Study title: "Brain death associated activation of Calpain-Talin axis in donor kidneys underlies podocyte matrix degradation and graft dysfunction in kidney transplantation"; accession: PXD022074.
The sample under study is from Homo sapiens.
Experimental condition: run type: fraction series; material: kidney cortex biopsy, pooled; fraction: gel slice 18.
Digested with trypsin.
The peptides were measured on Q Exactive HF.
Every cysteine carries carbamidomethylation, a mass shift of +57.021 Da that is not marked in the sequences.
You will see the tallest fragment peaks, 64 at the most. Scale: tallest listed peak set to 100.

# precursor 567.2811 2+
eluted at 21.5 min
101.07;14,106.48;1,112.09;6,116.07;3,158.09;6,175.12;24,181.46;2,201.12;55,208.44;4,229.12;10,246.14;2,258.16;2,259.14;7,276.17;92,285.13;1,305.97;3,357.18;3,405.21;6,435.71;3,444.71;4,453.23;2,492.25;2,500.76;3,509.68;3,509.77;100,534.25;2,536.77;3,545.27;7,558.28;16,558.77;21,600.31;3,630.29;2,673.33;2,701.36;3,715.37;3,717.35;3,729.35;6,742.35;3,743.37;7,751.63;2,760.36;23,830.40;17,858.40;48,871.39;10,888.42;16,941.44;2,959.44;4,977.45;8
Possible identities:
* DLQSREETR, 99%
Molecular formula: C44H76N16O19
Precursor mass error: +0.3 ppm
Matched intensity: 87%
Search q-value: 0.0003
Organism: Homo sapiens
Precursor neutral mass: 1132.548 Da
Order not shown by the fragments: S4-R5
Peaks accounted for:
101.07;14 [Q immonium],106.48;1 [n/a],112.09;6 [R-NH3 immonium],116.07;3 [n/a],158.09;6 [y1-NH3],175.12;24 [y1],181.46;2 [n/a],201.12;55 [a2],208.44;4 [n/a],229.12;10 [b2],246.14;2 [n/a],258.16;2 [y2-H2O],259.14;7 [y2-NH3],276.17;92 [y2],285.13;1 [n/a],305.97;3 [n/a],357.18;3 [b3],405.21;6 [y3],435.71;3 [n/a],444.71;4 [y7-NH3++],453.23;2 [y7++],492.25;2 [n/a],500.76;3 [y8-H2O++],509.68;3 [n/a],509.77;100 [y8++],534.25;2 [y4],536.77;3 [n/a],545.27;7 [n/a],558.28;16 [prec-H2O++],558.77;21 [prec-NH3++],600.31;3 [b5],630.29;2 [n/a],673.33;2 [y5-NH3],701.36;3 [a6],715.37;3 [n/a],717.35;3 [n/a],729.35;6 [b6],742.35;3 [n/a],743.37;7 [n/a],751.63;2 [n/a],760.36;23 [y6-NH3],830.40;17 [a7],858.40;48 [b7],871.39;10 [n/a],888.42;16 [y7-NH3],941.44;2 [b8-H2O],959.44;4 [b8],977.45;8 [n/a]